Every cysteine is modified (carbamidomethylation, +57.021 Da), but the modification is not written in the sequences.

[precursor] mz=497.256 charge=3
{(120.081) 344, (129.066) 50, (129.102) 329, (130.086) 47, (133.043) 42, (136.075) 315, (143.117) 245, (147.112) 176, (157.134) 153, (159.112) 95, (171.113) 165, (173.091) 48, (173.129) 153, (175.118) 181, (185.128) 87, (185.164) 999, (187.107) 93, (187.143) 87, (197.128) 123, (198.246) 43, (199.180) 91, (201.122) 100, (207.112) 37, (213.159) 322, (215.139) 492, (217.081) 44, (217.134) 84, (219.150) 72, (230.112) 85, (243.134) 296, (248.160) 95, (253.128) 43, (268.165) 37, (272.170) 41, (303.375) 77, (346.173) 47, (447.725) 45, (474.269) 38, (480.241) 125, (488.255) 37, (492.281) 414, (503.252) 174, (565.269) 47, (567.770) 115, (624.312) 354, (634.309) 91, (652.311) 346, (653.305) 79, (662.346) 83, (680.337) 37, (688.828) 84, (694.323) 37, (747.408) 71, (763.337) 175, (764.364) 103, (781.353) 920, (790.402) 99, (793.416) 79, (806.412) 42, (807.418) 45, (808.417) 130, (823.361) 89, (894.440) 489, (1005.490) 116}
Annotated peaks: y1 175.12 | y5 662.35 | y6 790.40 | y8 1005.49 | y8 2+ 503.25 | y9 2+ 567.77 | y10 2+ 624.31 | y11 2+ 688.83 | b2 243.13 | a2 215.14
Assignment: LELESQQEETKR
Probability: 0.99
Next best: nothing close
PTMs: none
Calculated mass: 1488.7420 Da
Intensity explained: 20%
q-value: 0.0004
Looks chimeric with: VLECPFTK, 2+, precursor 497.26. Ions: y1 147.11 | b2 213.16 | y2 248.16 | y4 492.28 | y5 652.31 | y6 781.35 | y7 894.44

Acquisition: The digesting enzyme was trypsin. For these spectra the fragmentation method was HCD.